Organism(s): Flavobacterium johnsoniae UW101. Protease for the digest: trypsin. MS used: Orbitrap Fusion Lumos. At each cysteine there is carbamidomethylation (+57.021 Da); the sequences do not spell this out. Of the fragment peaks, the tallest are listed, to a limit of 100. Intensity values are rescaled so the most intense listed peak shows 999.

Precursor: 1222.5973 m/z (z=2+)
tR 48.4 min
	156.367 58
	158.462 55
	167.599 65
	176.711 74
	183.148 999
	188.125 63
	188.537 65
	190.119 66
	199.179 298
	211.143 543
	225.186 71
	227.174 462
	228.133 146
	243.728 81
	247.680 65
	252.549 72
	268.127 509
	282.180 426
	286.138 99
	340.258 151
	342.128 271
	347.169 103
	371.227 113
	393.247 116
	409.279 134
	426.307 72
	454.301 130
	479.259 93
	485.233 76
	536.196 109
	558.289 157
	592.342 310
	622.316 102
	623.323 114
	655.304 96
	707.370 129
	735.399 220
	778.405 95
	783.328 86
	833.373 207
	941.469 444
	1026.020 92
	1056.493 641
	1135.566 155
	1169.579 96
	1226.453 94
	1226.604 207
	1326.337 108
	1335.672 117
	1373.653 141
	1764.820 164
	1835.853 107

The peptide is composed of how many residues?
22 amino acid residues.

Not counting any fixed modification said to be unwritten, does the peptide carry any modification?
Yes, as follows: deamidation on N14.

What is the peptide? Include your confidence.
STPIPIAFEDFGIN[Deamidated]YADAQFVK
Confidence: secure
Not ruled out: n/a

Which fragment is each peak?
y3+: 393.247
y5+: 592.342
y6+: 707.370
y7+: 778.405
y8+: 941.469
y9+: 1056.493
y10+: 1169.579
y11+: 1226.604
y16+: 1835.853
b3+: 286.138
b3-H2O+: 268.127
PIA internal: 282.180
AQF internal: 347.169
PIAFE internal: 558.289

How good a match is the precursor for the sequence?
The calculated value is m/z 1222.6046, and the resulting error is -6.0 ppm.